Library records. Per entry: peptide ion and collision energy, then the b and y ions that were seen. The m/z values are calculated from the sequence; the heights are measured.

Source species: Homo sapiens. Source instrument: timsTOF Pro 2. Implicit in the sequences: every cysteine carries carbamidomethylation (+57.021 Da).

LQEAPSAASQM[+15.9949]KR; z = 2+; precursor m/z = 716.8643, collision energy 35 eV
242.1499 4580 [b2]
371.1925 4961 [b3]
697.3515 5342 [b7]
1062.5360 10000 [y10]
1130.5146 764 [b11]
1191.5786 5952 [y11]
1319.6372 840 [y12]

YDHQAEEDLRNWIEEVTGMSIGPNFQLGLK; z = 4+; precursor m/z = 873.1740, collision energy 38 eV
317.2183 6094 [y3]
416.1565 3103 [b3]
430.3024 3333 [y4]
458.7662 4941 [y8^2]
487.2769 10000 [y9^2]
543.8190 2759 [y10^2]
544.2150 1609 [b4]
615.2521 2759 [b5]
629.2784 1379 [b10^2]
652.8552 4597 [y12^2]
705.4294 2988 [y6]
731.8898 5977 [y14^2]
744.2947 6206 [b6]
835.8815 2874 [b13^2]
873.3373 2874 [b7]
900.4028 5171 [b14^2]
916.5251 6895 [y8]
964.9241 1149 [b15^2]
973.5466 2644 [y9]
988.3643 2299 [b8]
1014.4583 5630 [b16^2]
1064.9822 6206 [b17^2]
1086.6306 5977 [y10]
1093.4929 7588 [b18^2]
1159.0132 3562 [b19^2]
1173.6626 1265 [y11]
1202.5292 2529 [b20^2]
1304.7031 4712 [y12]
1361.7246 5518 [y13]

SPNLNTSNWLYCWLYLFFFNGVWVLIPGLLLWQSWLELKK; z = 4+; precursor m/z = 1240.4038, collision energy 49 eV
903.5298 5586 [y7]
969.0848 6885 [y16^2]
1018.6190 3376 [y17^2]
1031.5884 2856 [y8]
1111.6587 6885 [y18^2]
1127.5480 10000 [b10]
1189.7036 1428 [y20^2]
1217.6677 3635 [y9]
1246.7251 6362 [y21^2]
1290.6113 2856 [b11]
1320.2593 3506 [y22^2]
1330.7518 1428 [y10]
1393.7935 7144 [y23^2]
1467.3276 1688 [y24^2]
1636.7213 3118 [b13]

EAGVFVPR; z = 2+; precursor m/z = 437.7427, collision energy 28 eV
272.1717 6709 [y2]
371.2401 4146 [y3]
518.3085 10000 [y4]
617.3770 1219 [y5]
674.3984 7681 [y6]
745.4355 6343 [y7]

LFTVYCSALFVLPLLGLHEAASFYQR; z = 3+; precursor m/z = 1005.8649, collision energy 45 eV
261.1598 2891 [b2]
303.1775 1797 [y2]
362.2074 5938 [b3]
461.2758 1875 [b4]
466.2408 1719 [y3]
486.2327 4062 [y8^2]
554.7621 3672 [y9^2]
611.3042 3828 [y10^2]
613.3093 1953 [y4]
624.3392 2266 [b5]
696.3569 4297 [y12^2]
700.3413 2188 [y5]
771.3784 859 [y6]
784.3698 859 [b6]
801.4254 10000 [y14^2]
842.4155 859 [y7]
857.9674 2812 [y15^2]
907.5016 3125 [y16^2]
942.4390 2109 [b8]
971.4581 1875 [y8]
981.0358 5469 [y17^2]
1023.0682 2578 [b18^2]
1037.5779 5312 [y18^2]
1055.5231 2656 [b9]
1073.0964 5000 [y19^2]
1108.5171 3594 [y9]
1116.6124 1875 [y20^2]
1196.6277 4219 [y21^2]
1202.5914 2344 [b10]
1221.6011 781 [y10]
1278.1594 6484 [y22^2]
1278.6226 5000 [y11]
1327.6936 2656 [y23^2]
1378.2174 938 [y24^2]
1391.7067 3203 [y12]
1601.8435 2031 [y14]

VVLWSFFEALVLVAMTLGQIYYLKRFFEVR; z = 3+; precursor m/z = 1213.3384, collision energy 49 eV
199.1441 1923 [b2]
312.2282 2693 [b3]
498.3075 5127 [b4]
585.3395 1282 [b5]
732.4079 1282 [b6]
859.9725 1282 [y13^2]
879.4763 1282 [b7]
916.5145 3845 [y14^2]
981.5629 1282 [y7]
1008.5189 1410 [b8]
1068.0771 5513 [y17^2]
1079.5560 2693 [b9]
1117.6113 10000 [y18^2]
1174.1534 4871 [y19^2]
1223.6876 3076 [y20^2]
1280.2296 7563 [y21^2]
1291.7085 1282 [b11]
1315.7482 7949 [y22^2]
1380.2695 1282 [y23^2]
1453.8037 8462 [y24^2]
1527.3379 6665 [y25^2]
1570.8539 3589 [y26^2]
1663.8936 6538 [y27^2]

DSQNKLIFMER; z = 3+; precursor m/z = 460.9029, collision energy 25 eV
304.1616 10000 [y2]
435.2020 10000 [y3]
445.1678 3279 [b4]
573.2627 4263 [b5]
582.2704 6885 [y4]
686.3468 3606 [b6]
695.3545 3606 [y5]
799.4308 2131 [b7]
808.4386 6558 [y6]